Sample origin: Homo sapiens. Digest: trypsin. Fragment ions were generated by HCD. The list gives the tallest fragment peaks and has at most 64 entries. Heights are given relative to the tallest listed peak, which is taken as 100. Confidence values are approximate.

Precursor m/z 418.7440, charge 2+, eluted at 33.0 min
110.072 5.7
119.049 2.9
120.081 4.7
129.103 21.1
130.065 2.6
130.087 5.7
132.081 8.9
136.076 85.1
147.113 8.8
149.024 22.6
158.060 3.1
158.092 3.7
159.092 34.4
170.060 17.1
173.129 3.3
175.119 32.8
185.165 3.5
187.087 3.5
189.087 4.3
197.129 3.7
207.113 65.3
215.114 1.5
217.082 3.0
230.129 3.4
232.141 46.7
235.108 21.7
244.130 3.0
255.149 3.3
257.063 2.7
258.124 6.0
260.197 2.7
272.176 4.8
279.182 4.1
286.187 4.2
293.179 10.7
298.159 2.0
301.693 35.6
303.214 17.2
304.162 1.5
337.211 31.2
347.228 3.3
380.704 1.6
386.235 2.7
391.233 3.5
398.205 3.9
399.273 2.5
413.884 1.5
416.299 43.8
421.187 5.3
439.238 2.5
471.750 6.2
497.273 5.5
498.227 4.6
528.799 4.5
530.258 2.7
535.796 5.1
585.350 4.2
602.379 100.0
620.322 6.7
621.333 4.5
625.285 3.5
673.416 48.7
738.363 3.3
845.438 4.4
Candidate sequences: {"YAWIKR": 0.98}
Modifications: none
Chemical formula: C41H61N11O8
Share of listed intensity explained: 68%
From protein: Vacuolar protein sorting-associated protein 53 homolog (VPS53, Q5VIR6)
Organism: Homo sapiens
Precursor neutral mass: 835.473 Da
Annotated peaks: 136.08 = imm Y; 158.09 = y1-NH3; 159.09 = imm W; 175.12 = y1; 207.11 = a2; 230.13 = int(AW-CO); 235.11 = b2; 258.12 = int(AW); 286.19 = y2-NH3; 293.18 = y4-NH3++; 301.69 = y4++; 303.21 = y2; 337.21 = y5++; 399.27 = y3-NH3; 416.30 = y3; 421.19 = b3; 585.35 = y4-NH3; 602.38 = y4; 673.42 = y5